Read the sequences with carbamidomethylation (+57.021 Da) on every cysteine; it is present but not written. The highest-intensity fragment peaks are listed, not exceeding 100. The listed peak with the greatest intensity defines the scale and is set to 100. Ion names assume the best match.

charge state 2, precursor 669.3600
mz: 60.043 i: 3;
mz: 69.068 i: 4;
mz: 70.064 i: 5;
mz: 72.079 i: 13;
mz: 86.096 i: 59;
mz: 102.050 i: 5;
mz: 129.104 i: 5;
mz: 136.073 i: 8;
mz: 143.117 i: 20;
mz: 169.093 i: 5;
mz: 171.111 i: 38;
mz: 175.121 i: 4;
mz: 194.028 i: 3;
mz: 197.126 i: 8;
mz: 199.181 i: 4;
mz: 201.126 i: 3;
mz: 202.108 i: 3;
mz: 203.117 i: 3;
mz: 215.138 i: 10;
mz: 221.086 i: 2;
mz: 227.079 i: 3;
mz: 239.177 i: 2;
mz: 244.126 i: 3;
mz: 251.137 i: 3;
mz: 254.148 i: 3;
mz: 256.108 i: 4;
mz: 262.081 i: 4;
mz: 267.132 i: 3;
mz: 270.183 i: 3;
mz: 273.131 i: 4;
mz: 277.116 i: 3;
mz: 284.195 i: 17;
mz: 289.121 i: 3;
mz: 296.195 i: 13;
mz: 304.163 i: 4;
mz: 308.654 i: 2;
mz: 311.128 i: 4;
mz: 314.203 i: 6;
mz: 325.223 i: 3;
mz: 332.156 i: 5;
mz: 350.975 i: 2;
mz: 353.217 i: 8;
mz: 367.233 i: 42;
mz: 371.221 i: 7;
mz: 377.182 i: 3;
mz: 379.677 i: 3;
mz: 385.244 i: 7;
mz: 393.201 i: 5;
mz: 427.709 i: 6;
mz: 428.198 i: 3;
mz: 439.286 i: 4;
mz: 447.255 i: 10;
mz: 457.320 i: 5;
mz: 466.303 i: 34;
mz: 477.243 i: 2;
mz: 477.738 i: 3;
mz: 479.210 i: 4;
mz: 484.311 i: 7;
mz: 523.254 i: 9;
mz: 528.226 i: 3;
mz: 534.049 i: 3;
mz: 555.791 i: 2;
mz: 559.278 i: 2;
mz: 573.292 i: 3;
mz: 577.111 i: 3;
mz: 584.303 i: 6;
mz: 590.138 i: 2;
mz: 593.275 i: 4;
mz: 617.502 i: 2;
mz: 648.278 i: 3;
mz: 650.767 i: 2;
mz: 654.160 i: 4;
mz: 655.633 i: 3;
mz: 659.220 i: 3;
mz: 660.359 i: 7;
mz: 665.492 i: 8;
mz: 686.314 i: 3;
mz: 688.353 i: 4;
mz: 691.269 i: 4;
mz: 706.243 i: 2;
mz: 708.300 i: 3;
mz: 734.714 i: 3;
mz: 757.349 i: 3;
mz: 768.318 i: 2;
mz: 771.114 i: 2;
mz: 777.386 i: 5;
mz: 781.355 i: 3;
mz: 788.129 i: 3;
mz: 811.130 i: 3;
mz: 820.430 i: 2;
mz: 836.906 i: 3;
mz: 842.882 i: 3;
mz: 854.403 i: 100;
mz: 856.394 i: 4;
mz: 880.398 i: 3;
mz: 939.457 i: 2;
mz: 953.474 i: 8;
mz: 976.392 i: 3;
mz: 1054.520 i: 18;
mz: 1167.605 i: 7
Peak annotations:
| m/z | ion |
|---|---|
| 523.254 | y4 |
| 686.314 | y5 +Y |
| 757.349 | y6 +A |
| 854.403 | y7 +P |
| 427.709 | y7 2+ |
| 953.474 | y8 +V |
| 477.243 | y8 2+ |
| 1054.520 | y9 +T |
| 1167.605 | y10 +I |
| 584.303 | y10 2+ |
| 171.111 | b2 +AV |
| 284.195 | b3 +I |
| 385.244 | b4 +T |
| 484.311 | b5 +V |
| 129.104 | y1-H2O |
| 244.126 | y2-H2O |
| 367.233 | b4-H2O |
| 466.303 | b5-H2O |
| 143.117 | a2 |
| 660.359 | precursor-H2O 2+ |
| 215.138 | internal IT |
| 593.275 | internal PAYFN |
| 708.300 | internal PAYFND |
| 70.064 | imm. P |
| 72.079 | imm. V |
| 86.096 | imm. L/I |
| 136.073 | imm. Y |
First choice: AVITVPAYFNDK
Posterior probability: 99%
Competing matches: none in contention
Molecular formula: C63H96N14O18
Monoisotopic mass: 1336.7027 Da
Precursor mass error: +2.1 ppm
Explained intensity: 62%
Cleavages seen: 7 of 11
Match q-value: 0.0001
From protein: Chaperone protein DnaK (dnaK, Q9HHB9)
Taxon: Haloferax mediterranei
Residues whose order the peaks leave open: A1-V2, F9-K12

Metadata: The sample analysed here came from Haloferax mediterranei ATCC 33500. Sample conditions: strain: R-4 (ATCC 33500); material: membrane fraction (detergent micelles); genotype: wild type; treatment: anaerobic with 50 mM nitrate (denitrifying); time: 6 days anaerobic incubation; medium: 20% salt water with 0.5% yeast extract; extract: Triton X-100 solubilised membrane proteins; method: reversed-phase peptide LC, positive ESI QTOF, Auto MS/MS. The proteins were cleaved with trypsin. Fragmented by CID.